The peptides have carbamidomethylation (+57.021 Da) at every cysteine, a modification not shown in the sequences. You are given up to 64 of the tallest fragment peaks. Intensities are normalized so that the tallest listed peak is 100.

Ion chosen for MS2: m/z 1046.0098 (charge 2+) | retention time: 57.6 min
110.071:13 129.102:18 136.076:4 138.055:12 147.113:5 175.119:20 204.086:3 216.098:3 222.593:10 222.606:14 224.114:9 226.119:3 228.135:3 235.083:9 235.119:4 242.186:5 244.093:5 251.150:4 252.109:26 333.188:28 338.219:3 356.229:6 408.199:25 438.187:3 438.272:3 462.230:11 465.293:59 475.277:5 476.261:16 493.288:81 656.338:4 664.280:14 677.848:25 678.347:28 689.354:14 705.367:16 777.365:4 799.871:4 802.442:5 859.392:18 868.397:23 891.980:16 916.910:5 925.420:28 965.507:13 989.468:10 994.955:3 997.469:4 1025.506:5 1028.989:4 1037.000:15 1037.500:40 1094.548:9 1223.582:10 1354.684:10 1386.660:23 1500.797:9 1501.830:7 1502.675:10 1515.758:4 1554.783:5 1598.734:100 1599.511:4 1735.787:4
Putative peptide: LKNHPDYEEYINLEGTR, 0.99
Explained intensity: 70%; Backbone bonds with an ion: 13 of 16; Protein: Rho GTPase-activating protein 5 (ARHGAP5, Q13017); Location: 297-313; Organism: Homo sapiens; Precursor neutral mass: 2090.005 Da
What each peak is:
  1598.734 y13
  493.288 b4
  465.293 a4
  1037.500 precursor-17^2
  333.188 y3
  925.420 y15^2
  252.109 internal-NH
  1386.660 y11
  868.397 y14^2
  175.119 y1
  859.392 y14-18^2
  476.261 b4-17
  705.367 b6
  1037.000 precursor-18^2
  689.354 y6
  110.071 H immonium
  965.507 y8
  462.230 y4
  989.468 y16^2
  1223.582 y10
  1094.548 y9
  224.114 internal-NH-28
  356.229 b3
  802.442 y7
  916.910 y15-17^2
  242.186 b2
  475.277 b4-18
  997.469 b8
  799.871 y13^2
  235.119 internal-HP
  1735.787 y14
  136.076 Y immonium
  228.135 internal-IN
  338.219 b3-18

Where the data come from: Organism: Homo sapiens. Recorded for this sample: material: bladder tissue; method: LC-MS/MS, Q Exactive HF. The protein sample was treated with trypsin for digestion. Fragmented by HCD.